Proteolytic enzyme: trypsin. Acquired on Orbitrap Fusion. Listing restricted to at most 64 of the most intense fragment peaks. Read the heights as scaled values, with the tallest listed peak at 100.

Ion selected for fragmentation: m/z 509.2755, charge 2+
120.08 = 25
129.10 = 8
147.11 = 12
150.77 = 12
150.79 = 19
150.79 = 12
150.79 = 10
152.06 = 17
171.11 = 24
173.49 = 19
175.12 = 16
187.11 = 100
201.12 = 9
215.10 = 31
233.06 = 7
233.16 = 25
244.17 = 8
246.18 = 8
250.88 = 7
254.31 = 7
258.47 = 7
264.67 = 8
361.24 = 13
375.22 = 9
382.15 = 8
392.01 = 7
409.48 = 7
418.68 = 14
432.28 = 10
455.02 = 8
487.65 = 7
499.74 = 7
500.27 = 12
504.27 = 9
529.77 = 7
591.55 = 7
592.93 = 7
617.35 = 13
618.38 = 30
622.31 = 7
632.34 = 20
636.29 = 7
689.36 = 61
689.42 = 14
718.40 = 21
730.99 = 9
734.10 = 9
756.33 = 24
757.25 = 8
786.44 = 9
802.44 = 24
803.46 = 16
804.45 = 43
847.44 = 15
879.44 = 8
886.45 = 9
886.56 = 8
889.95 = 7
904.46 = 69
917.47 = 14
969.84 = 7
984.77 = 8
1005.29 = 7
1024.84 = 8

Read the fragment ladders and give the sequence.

The neutral mass calculated from the precursor m/z 509.2755 and charge 2+ is 1016.536 Da.

From the C-terminus, the y series, with water plus one proton (19.018) as its origin:
y1 147.11: +128.09 = K
y2 246.18: +99.07 = V
y3 375.22: +129.04 = E
y4 504.27: +129.05 = E
y5 617.35: +113.08 = L/I
y6 718.40: +101.05 = T
y7 847.44: +129.04 = E
y8 904.46: +57.02 = G
From: last y ion; to: whole peptide (MH+); difference: 113.08 = L/I

The peptide that matches is IGETLEEVK, with a calculated mass of 1016.539 Da. The masses do not tell L from I, so that choice is not read from the ladders.

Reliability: 0.99
Peaks accounted for: 147.11 [y1+], 246.18 [y2+], 375.22 [y3+], 504.27 [y4+], 617.35 [y5+], 718.40 [y6+], 847.44 [y7+], 904.46 [y8+], 171.11 [b2+], 129.10 [y1-H2O+], 886.45 [y8-H2O+], 500.27 [p-H2O++]